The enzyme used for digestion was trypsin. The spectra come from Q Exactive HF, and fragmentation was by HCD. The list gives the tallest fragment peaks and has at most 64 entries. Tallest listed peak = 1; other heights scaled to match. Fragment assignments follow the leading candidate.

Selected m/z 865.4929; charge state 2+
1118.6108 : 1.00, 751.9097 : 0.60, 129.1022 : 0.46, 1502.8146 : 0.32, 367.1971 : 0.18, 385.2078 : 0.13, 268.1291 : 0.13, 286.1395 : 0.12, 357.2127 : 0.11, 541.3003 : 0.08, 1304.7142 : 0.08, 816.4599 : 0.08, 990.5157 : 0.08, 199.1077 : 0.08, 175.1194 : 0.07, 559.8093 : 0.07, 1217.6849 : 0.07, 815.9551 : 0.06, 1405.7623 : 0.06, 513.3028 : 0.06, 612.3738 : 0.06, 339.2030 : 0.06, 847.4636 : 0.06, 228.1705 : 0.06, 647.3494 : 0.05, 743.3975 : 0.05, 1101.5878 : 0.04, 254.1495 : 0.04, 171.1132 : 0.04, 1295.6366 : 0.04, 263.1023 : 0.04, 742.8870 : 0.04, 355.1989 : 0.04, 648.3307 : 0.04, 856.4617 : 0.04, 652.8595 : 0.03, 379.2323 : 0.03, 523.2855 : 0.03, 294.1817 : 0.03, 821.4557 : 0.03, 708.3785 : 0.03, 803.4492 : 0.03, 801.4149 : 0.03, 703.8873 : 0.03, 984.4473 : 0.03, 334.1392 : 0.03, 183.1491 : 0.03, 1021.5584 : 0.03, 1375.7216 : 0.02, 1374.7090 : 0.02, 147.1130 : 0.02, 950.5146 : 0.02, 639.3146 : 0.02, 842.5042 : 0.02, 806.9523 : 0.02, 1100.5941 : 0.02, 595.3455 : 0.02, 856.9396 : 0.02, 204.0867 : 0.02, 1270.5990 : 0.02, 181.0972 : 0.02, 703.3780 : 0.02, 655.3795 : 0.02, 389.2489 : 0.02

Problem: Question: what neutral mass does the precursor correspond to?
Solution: It comes to 1728.971 Da, via (m/z − 1.00728) × 2.

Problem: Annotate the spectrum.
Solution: 129.10 -> y1-H2O; 147.11 -> y1; 171.11 -> int PT-CO; 181.10 -> int PT-H2O; 199.11 -> int PT; 228.17 -> b2; 268.13 -> int PTS-H2O; 286.14 -> int PTS; 294.18 -> y2; 355.20 -> int SVPA; 385.21 -> int PTSV; 513.30 -> b5; 559.81 -> y10++; 595.35 -> b6-NH3; 612.37 -> b6; 647.35 -> y6; 652.86 -> y12++; 703.38 -> y13++; 743.40 -> y14-NH3++; 751.91 -> y14++; 803.45 -> y7; 806.95 -> y15-H2O++; 815.96 -> y15++; 816.46 -> y15++ isotope; 950.51 -> y8; 1021.56 -> y9; 1101.59 -> y10-NH3; 1118.61 -> y10; 1217.68 -> y11; 1304.71 -> y12; 1405.76 -> y13; 1502.81 -> y14

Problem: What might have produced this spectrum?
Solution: VKPTSVPAFRPGAQFK (prob. 99%)

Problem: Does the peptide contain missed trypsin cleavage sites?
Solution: Zero missed sites.